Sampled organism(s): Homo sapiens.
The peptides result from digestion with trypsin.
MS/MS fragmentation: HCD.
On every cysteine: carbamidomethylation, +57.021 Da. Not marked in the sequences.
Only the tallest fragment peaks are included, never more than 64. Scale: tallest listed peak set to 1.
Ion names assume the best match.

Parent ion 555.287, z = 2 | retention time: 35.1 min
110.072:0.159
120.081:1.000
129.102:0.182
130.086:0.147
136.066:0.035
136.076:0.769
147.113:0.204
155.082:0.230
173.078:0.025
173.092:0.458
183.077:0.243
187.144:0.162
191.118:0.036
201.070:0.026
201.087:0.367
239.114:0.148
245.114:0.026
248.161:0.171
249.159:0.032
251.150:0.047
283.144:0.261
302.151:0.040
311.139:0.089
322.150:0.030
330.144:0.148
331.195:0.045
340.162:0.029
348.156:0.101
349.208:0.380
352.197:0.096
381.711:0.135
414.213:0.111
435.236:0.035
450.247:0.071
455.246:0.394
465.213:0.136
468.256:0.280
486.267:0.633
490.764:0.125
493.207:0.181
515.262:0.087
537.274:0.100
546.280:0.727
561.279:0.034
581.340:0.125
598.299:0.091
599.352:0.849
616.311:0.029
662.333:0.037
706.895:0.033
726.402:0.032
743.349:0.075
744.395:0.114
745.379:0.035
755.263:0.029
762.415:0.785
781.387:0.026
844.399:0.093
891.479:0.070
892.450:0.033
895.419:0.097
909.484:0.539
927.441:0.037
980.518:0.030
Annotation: y1 +K 147.113, y2 +T 248.161, y3 +T 349.208, y4 +H 486.267, y5 +L 599.352, y6 +Y 762.415, y6++ 381.711, y7 +F 909.484, y7++ 455.246, y8 +A 980.518, y8++ 490.764, b2 +Q[+0.9840]A 201.087, b3 +F 348.156, y1-H2O 129.102, y1-NH3 130.086, y3-H2O 331.195, y4-H2O 468.256, y5-H2O 581.340, y7-H2O 891.479, y7-NH3 892.450, b2-H2O 183.077, b3-H2O 330.144, b4-H2O 493.207, b6-H2O 743.349, b7-H2O 844.399, a2 173.092, prec-H2O++ 546.280, int. HT 239.114, int. LH 251.150, int. FY-CO 283.144, int. FY 311.139, int. HTT-H2O 322.150, int. HTT 340.162, int. LHT 352.197, int. YLH 414.213, int. YLHT 515.262, int. FYLH 561.279, imm(H) 110.072, imm(F) 120.081, imm(Y) 136.076
Putative IDs:
  Q[+0.9840]AFYLHTTK: 99%
Modified residues: deamidation on Q1
Molecular formula: C52H76N12O15
Share of listed intensity explained: 87%
Protein match: Metastasis-associated protein MTA1 (MTA1, Q13330)
Protein positions: 469-477
Neutral mass: 1108.559 Da
Order taken from the database: none